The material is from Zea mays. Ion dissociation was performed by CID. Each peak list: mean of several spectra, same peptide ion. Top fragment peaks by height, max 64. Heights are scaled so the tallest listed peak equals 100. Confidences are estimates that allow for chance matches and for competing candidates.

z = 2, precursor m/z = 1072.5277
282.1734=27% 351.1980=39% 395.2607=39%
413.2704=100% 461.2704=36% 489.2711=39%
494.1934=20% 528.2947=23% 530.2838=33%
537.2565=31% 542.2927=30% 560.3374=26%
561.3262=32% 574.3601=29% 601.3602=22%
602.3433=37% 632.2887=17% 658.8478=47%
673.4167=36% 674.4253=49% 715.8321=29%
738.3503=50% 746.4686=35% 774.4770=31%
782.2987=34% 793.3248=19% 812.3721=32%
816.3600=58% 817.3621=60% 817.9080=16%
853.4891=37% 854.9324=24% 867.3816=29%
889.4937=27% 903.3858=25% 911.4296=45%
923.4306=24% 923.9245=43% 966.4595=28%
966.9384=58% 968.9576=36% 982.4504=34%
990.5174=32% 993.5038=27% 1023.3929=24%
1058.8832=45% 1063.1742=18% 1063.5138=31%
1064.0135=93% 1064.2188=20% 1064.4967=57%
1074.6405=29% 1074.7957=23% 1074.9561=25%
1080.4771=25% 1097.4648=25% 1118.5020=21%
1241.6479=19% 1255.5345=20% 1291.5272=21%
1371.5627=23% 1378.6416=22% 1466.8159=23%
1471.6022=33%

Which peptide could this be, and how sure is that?
LVSLFITDTGGHSPSYMYR
Certainty: 99%

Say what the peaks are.
632.2887 -> y4, 816.3600 -> y6, 903.3858 -> y7, 1097.4648 -> y9, 1255.5345 -> y11, 1471.6022 -> y13, 966.4595 -> y17++, 413.2704 -> b4, 560.3374 -> b5, 673.4167 -> b6, 774.4770 -> b7, 889.4937 -> b8, 990.5174 -> b9, 1241.6479 -> b12, 282.1734 -> b3-H2O, 395.2607 -> b4-H2O, 746.4686 -> a7, 1063.5138 -> precursor-H2O++, 1064.0135 -> precursor-NH3++, 461.2704 -> int(SLFI), 817.3621 -> y6 isotope